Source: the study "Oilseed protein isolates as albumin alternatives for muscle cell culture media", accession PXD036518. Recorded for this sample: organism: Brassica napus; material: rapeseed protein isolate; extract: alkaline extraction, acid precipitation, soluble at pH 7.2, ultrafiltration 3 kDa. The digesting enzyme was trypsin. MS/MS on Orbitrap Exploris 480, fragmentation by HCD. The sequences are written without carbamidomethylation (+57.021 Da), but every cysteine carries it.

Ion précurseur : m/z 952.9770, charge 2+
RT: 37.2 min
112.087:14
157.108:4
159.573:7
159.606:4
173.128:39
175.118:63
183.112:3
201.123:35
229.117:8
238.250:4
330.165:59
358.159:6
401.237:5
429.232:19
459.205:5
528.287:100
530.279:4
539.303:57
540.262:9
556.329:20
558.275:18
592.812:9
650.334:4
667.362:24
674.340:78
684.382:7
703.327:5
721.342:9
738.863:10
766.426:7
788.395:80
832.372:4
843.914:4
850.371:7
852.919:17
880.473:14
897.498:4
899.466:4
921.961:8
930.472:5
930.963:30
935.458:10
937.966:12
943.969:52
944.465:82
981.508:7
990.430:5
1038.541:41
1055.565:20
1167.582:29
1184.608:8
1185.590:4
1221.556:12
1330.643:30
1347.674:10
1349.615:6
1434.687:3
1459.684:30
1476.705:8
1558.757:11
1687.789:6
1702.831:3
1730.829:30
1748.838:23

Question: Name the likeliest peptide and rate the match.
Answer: SIEVEYEGTNVQPQRR (near certain, 99%)

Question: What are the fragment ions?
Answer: 528.287 (y9++), 944.465 (prec-NH3++), 788.395 (y13++), 674.340 (y11++), 175.118 (y1), 330.165 (b3), 539.303 (y4-NH3), 943.969 (prec-H2O++), 1038.541 (y9-NH3), 173.128 (a2), 201.123 (b2), 1459.684 (y12-NH3), 1330.643 (y11-NH3), 1730.829 (b15), 1167.582 (y10-NH3), 667.362 (y5-NH3), 1055.565 (y9), 556.329 (y4), 429.232 (b4), 558.275 (b5), 852.919 (y14++), 112.087 (imm(R-NH3)), 880.473 (y7-NH3), 1221.556 (b11), 1558.757 (y13-NH3), 738.863 (y12++), 1347.674 (y11), 721.342 (b6), 540.262 (b5-H2O), 592.812 (y10++), 1184.608 (y10), 229.117 (int EV), 1476.705 (y12), 684.382 (y5), 766.426 (y6-NH3), 358.159 (int EVE), 1687.789 (y14-NH3), 1349.615 (b12), 703.327 (b6-H2O), 401.237 (a4), 990.430 (b9-H2O), 843.914 (y14-H2O++), 897.498 (y7), 530.279 (a5), 157.108 (y1-H2O), 832.372 (b7-H2O), 183.112 (b2-H2O), 1702.831 (a15)

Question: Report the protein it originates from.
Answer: (rape) hypothetical protein (DARMORV10_C06P13640.1, A0A816Q6K0, Brassica napus), residues 24 to 39; number of other genes with the same peptide: 3.

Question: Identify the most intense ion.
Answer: The annotation at m/z 528.287 is y9++, which stands for the last 9 residues (GTNVQPQRR), charge 2+.

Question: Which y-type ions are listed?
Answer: y1, y4, y5, y7, y9, y10, y11, y12, y13 and y14.

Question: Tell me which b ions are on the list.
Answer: b2, b3, b4, b5, b6, b11, b12 and b15.